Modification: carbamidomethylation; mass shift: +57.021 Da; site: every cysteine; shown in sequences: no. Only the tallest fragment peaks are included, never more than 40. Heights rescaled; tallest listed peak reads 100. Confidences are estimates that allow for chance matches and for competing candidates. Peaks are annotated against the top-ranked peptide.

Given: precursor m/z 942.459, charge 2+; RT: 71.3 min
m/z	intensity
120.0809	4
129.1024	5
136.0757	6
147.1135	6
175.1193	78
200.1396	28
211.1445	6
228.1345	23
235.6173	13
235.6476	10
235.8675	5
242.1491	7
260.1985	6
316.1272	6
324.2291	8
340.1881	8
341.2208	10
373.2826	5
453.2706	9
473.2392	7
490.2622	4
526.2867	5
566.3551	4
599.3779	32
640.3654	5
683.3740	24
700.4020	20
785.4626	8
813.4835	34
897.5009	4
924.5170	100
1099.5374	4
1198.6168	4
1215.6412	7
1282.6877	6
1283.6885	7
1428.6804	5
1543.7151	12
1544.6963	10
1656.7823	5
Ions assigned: y(1)+ +K = 147.1135, y(2)+ +L = 260.1985, y(3)+ +I = 373.2826, y(5)+ +PE = 599.3779, y(6)+ +W = 785.4626, y(10)+ = 1198.6168, y(12)+ +DD = 1428.6804, y(13)+ +D = 1543.7151, y(14)+ +I = 1656.7823, b(2)+ +NL = 228.1345, b(3)+ +I = 341.2208, y(1)-H2O+ = 129.1024, a(2)+ = 200.1396, internal-PEI = 340.1881, internal-PEIL = 453.2706
Leading candidate: NLIDDDGNNQWPEILK
Conf.: almost certain
Monoisotopic mass: 1882.9061 Da | Backbone bonds with an ion: 9 of 15 | Protein: Importin-5 (kpnb3, B8JHR9) | Residues: 115-130 | Protein's organism: Danio rerio | Precursor neutral mass: 1882.903 Da | Order not fixed by the main ion series: N1-L2, G7-Q10, P12-E13

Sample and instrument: The sample was obtained from Danio rerio. The sample: material: gastrointestinal tract. Protease for the digest: trypsin. Precursors were fragmented using HCD; instrument: Q Exactive HF.